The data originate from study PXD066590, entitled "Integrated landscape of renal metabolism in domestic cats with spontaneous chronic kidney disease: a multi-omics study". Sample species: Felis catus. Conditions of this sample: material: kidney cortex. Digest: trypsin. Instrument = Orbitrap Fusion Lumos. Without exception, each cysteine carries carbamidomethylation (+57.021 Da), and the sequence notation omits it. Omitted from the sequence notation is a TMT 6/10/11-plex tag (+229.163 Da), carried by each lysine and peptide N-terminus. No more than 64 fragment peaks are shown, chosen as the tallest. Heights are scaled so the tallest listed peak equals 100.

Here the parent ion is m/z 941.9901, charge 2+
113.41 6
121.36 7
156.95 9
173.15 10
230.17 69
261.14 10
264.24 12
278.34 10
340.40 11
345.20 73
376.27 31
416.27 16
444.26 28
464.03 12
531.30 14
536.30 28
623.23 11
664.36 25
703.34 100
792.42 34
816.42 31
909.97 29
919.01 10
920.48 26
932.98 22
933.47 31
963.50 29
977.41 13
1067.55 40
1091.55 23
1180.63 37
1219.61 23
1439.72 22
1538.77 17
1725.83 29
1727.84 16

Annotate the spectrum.
cleaved tag 230.17 | b1 345.20 | y1 376.27 | a2 416.27 | b2 444.26 | b3 531.30 | y2 536.30 | y3 664.36 | b5 703.34 | y4 792.42 | b6 816.42 | y5 920.48 | precursor-18^2 932.98 | precursor-17^2 933.47 | b7 963.50 | y6 1067.55 | b8 1091.55 | y7 1180.63 | b9 1219.61 | y10 1439.72 | y11 1538.77

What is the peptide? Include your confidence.
DVSGDIFQQQCK (confidence 0.99)

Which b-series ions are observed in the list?
b1, b2, b3, b5, b6, b7, b8 and b9.

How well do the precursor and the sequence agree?
Calculated m/z 941.9903 implies an error of -0.2 ppm.